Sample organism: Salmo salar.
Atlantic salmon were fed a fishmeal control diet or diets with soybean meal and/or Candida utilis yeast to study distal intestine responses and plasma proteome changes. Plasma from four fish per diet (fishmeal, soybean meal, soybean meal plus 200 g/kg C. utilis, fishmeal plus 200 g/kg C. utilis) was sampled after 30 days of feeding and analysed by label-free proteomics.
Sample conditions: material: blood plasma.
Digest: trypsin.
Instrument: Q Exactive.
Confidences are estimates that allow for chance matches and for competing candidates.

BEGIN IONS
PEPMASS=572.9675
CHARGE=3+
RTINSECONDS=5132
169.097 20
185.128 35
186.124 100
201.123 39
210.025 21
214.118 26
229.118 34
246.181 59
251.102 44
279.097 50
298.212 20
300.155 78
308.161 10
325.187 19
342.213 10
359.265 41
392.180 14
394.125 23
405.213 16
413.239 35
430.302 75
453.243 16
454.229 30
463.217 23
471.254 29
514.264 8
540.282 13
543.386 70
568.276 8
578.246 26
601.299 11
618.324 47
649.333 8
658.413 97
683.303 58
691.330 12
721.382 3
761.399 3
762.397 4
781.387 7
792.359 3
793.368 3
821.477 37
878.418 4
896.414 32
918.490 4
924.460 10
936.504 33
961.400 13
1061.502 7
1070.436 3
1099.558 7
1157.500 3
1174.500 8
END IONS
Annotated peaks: 246.181 y2 +VK | 359.265 y3 +L | 430.302 y4 +A | 543.386 y5 +I | 658.413 y6 +D | 821.477 y7 +Y | 936.504 y8 +D | 1099.558 y9 +Y | 214.118 b2 +NV | 342.213 b3 +K | 471.254 b4 +E | 618.324 b5 +F | 781.387 b6 +Y | 896.414 b7 +D | 1174.500 b9 +YD | 918.490 y8-H2O | 325.187 b3-NH3 | 453.243 b4-H2O | 454.229 b4-NH3 | 601.299 b5-NH3 | 186.124 a2 | 185.128 int. IA | 201.123 int. DI-CO | 229.118 int. DI | 251.102 int. YD-CO | 279.097 int. YD | 298.212 int. IAL | 300.155 int. DIA | 392.180 int. YDI | 394.125 int. DYD | 405.213 int. KEF | 413.239 int. DIAL | 463.217 int. YDIA | 568.276 int. KEFY
Putative peptide: NVKEFYDYDIALVK, probability 99%
Formula: C81H121N17O24
Calculated mass: 1715.8770 Da
Error: +2.1 ppm
Share of listed intensity explained: 84%
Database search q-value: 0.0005
From protein: C3/C5 convertase (si:ch1073-280e3.1, A0A1S3NRD5)
Species: Salmo salar
Residues the ladder does not order: N1-V2, V13-K14